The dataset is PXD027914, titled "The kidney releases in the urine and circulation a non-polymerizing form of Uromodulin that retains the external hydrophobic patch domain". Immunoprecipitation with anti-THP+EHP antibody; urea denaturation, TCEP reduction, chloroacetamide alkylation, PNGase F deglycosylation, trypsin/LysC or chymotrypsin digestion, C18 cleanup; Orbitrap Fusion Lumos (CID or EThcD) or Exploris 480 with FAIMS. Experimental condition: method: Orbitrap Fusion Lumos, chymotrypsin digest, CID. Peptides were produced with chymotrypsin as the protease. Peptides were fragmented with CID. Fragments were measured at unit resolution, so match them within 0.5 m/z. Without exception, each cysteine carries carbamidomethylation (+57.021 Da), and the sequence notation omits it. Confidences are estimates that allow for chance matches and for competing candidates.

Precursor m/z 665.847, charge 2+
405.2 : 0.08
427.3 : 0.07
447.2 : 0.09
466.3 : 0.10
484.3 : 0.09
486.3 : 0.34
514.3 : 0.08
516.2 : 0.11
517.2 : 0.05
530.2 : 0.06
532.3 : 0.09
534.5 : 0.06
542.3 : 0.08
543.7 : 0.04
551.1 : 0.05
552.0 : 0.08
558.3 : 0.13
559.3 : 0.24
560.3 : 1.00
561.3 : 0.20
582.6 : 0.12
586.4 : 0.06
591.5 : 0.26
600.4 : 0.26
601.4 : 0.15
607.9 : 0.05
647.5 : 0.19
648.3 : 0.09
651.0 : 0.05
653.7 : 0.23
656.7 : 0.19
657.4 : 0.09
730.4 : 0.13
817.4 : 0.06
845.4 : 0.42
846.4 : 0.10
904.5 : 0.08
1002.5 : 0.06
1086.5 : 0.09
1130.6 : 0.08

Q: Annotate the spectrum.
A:
  486.3 y5
  1002.5 y10
  1130.6 y11
  514.3 b5
  845.4 b8
  1086.5 b11
  600.4 b12^2
  601.4 y6 or b6
  730.4 y7 or b7
  656.7 precursor-H2O^2
  846.4 b8+i

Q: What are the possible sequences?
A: TVKGQSEDPGSLL
Reliability: 0.99